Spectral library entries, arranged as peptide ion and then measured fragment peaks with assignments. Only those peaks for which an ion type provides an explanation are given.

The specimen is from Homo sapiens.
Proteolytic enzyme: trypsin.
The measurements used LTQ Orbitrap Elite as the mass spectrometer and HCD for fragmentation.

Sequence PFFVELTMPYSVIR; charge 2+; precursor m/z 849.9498
120.081 24 imm(F)
136.076 4 imm(Y)
175.119 13 y1+
217.133 71 a2+
219.149 10 int. FV-CO
229.118 3 int. VE
245.128 100 b2+
247.144 8 int. FV
267.150 6 int. FF-CO
271.176 2 y2-NH3+
288.202 4 y2+
295.145 7 int. FF
342.200 2 int. VEL
348.152 2 int. PYS
364.203 2 a3+
376.187 8 int. FVE
387.267 2 y3+
392.197 68 b3+
394.211 3 int. FFV
447.221 3 int. PYSV
463.270 12 a4+
474.305 2 y4+
489.270 3 int. FVEL
491.269 12 b4+
523.252 2 int. FFVE
592.315 6 a5+
620.306 18 b5+
637.365 2 y5+
717.392 7 y6-NH3+
733.397 6 b6+
734.418 55 y6+
816.422 4 b7-H2O+
865.458 29 y7+
948.493 2 y8-H2O+
966.506 66 y8+
1061.583 2 y9-H2O+
1062.572 2 y9-NH3+
1079.590 51 y9+
1190.617 6 y10-H2O+
1208.633 64 y10+
1307.703 36 y11+
1436.750 2 y12-H2O+
1454.770 32 y12+
1601.835 5 y13+
Probability: 99%

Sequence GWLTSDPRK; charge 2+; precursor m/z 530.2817
129.102 2 y1-H2O+
159.092 2 imm(W)
187.143 3 int. LT-CO
215.139 4 int. LT
216.113 30 a2+
244.108 64 b2+
254.161 5 int. PR
303.214 1 y2+
352.191 2 y6++
357.189 5 b3+
382.255 2 y3-H2O+
383.239 3 y3-NH3+
400.266 100 y3+
408.730 6 y7++
458.239 2 b4+
493.256 1 y8-NH3++
515.288 2 y4+
521.282 1 parent-H2O++
602.323 10 y5+
642.292 2 b6-H2O+
703.372 33 y6+
798.447 3 y7-H2O+
816.456 27 y7+
Probability: 99%

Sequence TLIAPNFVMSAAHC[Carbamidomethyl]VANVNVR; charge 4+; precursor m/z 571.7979
120.081 100 imm(F)
133.043 3 imm(C(cam))
159.076 4 int. SA
175.119 15 y1+
184.107 5 int. PN-CO
187.144 74 a2+
203.121 4 int. VM-CO
209.103 6 int. AH
212.103 31 int. PN
215.138 35 b2+
231.115 5 int. VM
262.120 5 int. NF
272.105 4 int. MSA-H2O
283.137 6 int. APN
290.115 5 int. MSA
298.095 5 int. HC[Carbamidomethyl]
328.223 16 b3+
359.171 20 int. PNF
367.169 7 int. SAAH
388.229 11 y3+
399.261 17 b4+
458.239 5 int. PNFV
487.296 7 y4+
496.313 3 b5+
526.256 4 y9-NH3++
534.770 34 y9++
601.339 18 y5+
605.809 13 y11++
610.355 19 b6+
629.301 9 y17+++
640.807 5 y12-NH3++
649.326 37 y12++
672.378 38 y6+
705.841 6 y13-H2O++
706.331 9 y13-NH3++
714.844 70 y13++
764.377 19 y14++
771.447 34 y7+
837.906 8 y15++
894.926 5 y16++
931.479 72 y8+
1046.539 8 b20-H2O++
1068.531 26 y9+
1139.573 8 y10+
Probability: 99%